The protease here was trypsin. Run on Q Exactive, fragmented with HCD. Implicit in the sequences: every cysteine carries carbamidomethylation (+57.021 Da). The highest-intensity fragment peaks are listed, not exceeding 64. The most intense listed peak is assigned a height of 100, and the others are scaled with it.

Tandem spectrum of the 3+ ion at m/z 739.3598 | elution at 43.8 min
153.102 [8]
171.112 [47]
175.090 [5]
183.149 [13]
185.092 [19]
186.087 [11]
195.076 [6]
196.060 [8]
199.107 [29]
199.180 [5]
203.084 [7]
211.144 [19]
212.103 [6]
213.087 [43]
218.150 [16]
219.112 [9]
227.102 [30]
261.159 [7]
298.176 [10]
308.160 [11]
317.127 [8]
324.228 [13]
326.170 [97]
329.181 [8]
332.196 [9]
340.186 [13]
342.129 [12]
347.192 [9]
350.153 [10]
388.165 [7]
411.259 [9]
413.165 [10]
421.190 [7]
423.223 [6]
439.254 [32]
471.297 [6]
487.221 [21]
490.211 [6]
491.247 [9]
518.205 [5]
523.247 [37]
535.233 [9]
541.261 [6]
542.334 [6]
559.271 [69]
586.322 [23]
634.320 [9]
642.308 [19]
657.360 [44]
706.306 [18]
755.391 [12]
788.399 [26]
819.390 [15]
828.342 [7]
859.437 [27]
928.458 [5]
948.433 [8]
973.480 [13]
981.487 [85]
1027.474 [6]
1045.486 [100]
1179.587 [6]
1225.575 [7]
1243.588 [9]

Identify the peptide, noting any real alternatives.
DPIIFAMANPTPEIM(+15.99)PDEAK (confidence 0.99)

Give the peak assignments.
* 218.150 = y2
* 347.192 = y3
* 559.271 = y5
* 706.306 = y6
* 819.390 = y7
* 948.433 = y8
* 1045.486 = y9
* 523.247 = y9²⁺
* 1243.588 = y11
* 213.087 = b2
* 326.170 = b3
* 439.254 = b4
* 586.322 = b5
* 657.360 = b6
* 788.399 = b7
* 859.437 = b8
* 973.480 = b9
* 329.181 = y3-H2O
* 541.261 = y5-H2O
* 642.308 = y6-CH4SO
* 755.391 = y7-CH4SO
* 981.487 = y9-CH4SO
* 1027.474 = y9-H2O
* 491.247 = y9-CH4SO²⁺
* 1179.587 = y11-CH4SO
* 1225.575 = y11-H2O
* 195.076 = b2-H2O
* 308.160 = b3-H2O
* 185.092 = a2
* 298.176 = a3
* 411.259 = a4
* 171.112 = PT-CO internal
* 175.090 = AM-CO internal
* 183.149 = PI-CO internal
* 186.087 = AN internal
* 199.107 = PT internal
* 203.084 = AM internal
* 211.144 = PI internal
* 212.103 = NP internal
* 219.112 = FA internal
* 227.102 = PE internal
* 261.159 = IF internal
* 317.127 = MAN internal
* 324.228 = PII internal
* 332.196 = IFA internal
* 340.186 = PEI internal
* 342.129 = PDE internal
* 350.153 = FAM internal
* 388.165 = AMAN internal
* 413.165 = PDEA internal
* 421.190 = FAMA internal
* 471.297 = PIIF internal
* 487.221 = PEIM(+15.99) internal
* 542.334 = PIIFA internal

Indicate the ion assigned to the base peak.
The peak at m/z 1045.486 is y9: the last 9 residues (PEIMPDEAK), charge 1+.

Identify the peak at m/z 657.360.
Peak m/z 657.360 -> b6: the first 6 residues (DPIIFA), charge 1+.